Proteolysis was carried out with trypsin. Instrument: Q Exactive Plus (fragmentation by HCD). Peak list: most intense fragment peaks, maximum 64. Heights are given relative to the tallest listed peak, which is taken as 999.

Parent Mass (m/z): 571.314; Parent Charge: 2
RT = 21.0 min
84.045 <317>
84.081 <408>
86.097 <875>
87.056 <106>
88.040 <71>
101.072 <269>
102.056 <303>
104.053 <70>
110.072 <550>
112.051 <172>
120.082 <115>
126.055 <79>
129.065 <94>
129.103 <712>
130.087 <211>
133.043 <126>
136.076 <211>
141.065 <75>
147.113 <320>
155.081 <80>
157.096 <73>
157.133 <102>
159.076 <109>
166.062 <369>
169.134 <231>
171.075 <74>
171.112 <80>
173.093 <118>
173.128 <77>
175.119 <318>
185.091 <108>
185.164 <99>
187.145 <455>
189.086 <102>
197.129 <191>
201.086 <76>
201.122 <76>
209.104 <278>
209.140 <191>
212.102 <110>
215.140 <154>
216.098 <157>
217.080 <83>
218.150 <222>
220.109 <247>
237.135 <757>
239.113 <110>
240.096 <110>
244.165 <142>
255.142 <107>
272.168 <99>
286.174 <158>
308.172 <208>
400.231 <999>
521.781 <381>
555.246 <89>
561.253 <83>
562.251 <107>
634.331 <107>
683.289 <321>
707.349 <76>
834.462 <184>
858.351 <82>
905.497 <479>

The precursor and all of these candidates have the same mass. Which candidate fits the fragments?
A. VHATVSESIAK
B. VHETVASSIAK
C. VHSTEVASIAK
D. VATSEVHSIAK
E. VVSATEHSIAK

A.

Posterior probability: 0.99
Assignments:
imm E-H2O	84.05
imm K-NH3	84.08
imm L/I	86.10
imm E	102.06
imm H	110.07
y1-H2O	129.10
y1-NH3	130.09
y1	147.11
y2-NH3	201.12
a2	209.14
y2	218.15
b2	237.14
b3	308.17
y10++	521.78
y8	834.46
y9	905.50